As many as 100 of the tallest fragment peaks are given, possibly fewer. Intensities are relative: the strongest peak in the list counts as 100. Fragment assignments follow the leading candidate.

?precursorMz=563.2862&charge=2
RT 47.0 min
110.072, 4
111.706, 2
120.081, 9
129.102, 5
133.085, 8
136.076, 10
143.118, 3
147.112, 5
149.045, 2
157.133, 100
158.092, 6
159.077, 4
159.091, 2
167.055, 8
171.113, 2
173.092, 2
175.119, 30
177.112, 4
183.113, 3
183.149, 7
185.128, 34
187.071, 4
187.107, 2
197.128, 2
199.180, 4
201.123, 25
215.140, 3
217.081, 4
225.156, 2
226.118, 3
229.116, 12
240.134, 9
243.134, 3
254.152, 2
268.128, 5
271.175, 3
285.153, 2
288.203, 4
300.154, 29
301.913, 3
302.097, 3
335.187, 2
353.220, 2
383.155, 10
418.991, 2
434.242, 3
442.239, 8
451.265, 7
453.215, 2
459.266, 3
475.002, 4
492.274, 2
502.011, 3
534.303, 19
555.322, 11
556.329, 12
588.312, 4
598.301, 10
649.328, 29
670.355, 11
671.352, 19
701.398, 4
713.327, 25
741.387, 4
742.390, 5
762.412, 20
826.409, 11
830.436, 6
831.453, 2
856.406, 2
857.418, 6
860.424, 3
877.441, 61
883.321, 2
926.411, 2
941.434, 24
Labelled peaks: 157.133 is a2 | 877.441 is y7-CH4SO | 185.128 is b2 | 175.119 is y1 | 300.154 is b3 | 649.328 is y5-CH4SO | 201.123 is internal-LD-CO | 713.327 is y5 | 941.434 is y7 | 762.412 is y6-CH4SO | 534.303 is y4-CH4SO | 229.116 is internal-LD | 826.409 is y6 | 136.076 is imm Y | 598.301 is y4 | 451.265 is y3 | 158.092 is y1-NH3 | 288.203 is y2 | 271.175 is y2-NH3 | 434.242 is y3-NH3
Sequence: ALDIDM[Oxidation]YLR
Conf.: 0.50
Competing matches: ALDLDM[Oxidation]YLR (0.50)

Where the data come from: Digestion protease: trypsin. Acquisition details: instrument Q Exactive, fragmentation HCD.